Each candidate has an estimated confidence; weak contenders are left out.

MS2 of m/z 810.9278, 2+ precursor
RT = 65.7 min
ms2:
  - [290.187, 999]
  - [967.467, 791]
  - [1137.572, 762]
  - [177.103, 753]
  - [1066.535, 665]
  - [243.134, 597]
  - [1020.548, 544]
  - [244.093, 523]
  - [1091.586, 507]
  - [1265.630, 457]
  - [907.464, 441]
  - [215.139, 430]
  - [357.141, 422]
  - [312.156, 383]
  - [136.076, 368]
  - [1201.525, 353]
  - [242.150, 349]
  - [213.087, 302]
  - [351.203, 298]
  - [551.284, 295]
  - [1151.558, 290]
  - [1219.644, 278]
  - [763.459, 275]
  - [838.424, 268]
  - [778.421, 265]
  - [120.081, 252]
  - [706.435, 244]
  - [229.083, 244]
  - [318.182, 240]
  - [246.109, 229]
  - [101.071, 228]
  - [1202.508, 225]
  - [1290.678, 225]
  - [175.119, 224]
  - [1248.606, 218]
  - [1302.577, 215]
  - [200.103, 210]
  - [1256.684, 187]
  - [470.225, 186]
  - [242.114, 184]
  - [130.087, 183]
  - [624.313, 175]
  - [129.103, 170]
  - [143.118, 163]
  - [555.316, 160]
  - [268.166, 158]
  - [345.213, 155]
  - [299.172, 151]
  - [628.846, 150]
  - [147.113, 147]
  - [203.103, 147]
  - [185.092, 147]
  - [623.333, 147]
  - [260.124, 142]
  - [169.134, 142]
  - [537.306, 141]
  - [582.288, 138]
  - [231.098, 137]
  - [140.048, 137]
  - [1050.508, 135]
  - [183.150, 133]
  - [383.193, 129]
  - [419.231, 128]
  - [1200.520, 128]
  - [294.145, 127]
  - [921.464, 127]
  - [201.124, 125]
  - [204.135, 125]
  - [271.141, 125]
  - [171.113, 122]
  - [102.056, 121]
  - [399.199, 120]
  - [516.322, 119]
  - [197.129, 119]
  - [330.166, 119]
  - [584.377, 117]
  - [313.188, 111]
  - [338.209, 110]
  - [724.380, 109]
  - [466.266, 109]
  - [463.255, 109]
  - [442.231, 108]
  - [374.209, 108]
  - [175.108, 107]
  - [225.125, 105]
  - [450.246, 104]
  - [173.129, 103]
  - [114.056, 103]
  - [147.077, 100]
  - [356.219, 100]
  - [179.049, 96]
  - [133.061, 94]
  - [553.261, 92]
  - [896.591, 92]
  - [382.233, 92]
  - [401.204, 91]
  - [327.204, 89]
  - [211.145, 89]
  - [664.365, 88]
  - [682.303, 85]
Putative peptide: ELIQAVENTGFIMR, very high, 99%
PTMs: none | Theoretical neutral mass: 1619.8341 Da | Error: +4.3 ppm | Cleavages seen: 9 of 13 | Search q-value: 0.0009 | Precursor neutral mass: 1619.841 Da
Peak identities: {"y1+ +R": 175.119, "y5+": 623.333, "y6+ +T": 724.380, "y7+ +N": 838.424, "y8+ +E": 967.467, "y9+ +V": 1066.535, "y10+ +A": 1137.572, "y11+ +Q": 1265.630, "b2+ +EL": 243.134, "b3+ +I": 356.219, "b5+ +QA": 555.316, "y11-NH3+": 1248.606, "y11-H2O++": 624.313, "b2-H2O+": 225.125, "b3-H2O+": 338.209, "b4-H2O+": 466.266, "b5-H2O+": 537.306, "a1+": 102.056, "a2+": 215.139, "int QAV": 299.172, "int IQA": 313.188, "int GFI": 318.182, "int TGFI": 419.231, "Q immonium": 101.071, "F immonium": 120.081}

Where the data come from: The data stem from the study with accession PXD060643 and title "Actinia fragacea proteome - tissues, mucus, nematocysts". Biological source: Actinia fragacea. The sample: extract: SDT buffer protein extract, trypsin digest. Protein digestion was performed with trypsin. The spectra come from Q Exactive HF, and fragmentation was by HCD.